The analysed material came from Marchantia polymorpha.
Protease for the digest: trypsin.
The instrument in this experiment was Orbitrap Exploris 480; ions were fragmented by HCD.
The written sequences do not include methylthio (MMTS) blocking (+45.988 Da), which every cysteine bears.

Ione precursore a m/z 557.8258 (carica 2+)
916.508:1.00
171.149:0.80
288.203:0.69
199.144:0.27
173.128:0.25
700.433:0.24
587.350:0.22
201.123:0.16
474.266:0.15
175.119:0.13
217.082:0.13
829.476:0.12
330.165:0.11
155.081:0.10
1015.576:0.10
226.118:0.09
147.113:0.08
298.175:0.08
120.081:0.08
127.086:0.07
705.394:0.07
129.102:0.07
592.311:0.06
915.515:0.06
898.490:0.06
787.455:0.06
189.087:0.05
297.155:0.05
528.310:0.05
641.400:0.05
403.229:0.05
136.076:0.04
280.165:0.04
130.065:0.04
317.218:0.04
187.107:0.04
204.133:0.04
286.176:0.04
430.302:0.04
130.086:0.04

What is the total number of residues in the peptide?
Its length is 10 residues.

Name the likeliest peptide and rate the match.
VVSELIADIR
Certainty: 0.99

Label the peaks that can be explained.
y1 (175.119); y2 (288.203); y3 (403.229); y4 (474.266); y5 (587.350); y6 (700.433); y7 (829.476); y8 (916.508); y9 (1015.576); b2 (199.144); b3 (286.176); y8-H2O (898.490); a2 (171.149); internal-VS (187.107); internal-SE-CO (189.087); internal-SE (217.082); internal-SEL (330.165)

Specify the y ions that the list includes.
y1, y2, y3, y4, y5, y6, y7, y8 and y9.

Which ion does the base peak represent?
m/z 916.508 corresponds to y8, i.e. the last 8 residues (SELIADIR), charge 1+.

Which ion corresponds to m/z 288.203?
Ion: y2. m/z: 288.203. Corresponds to the last 2 residues (IR), charge 1+.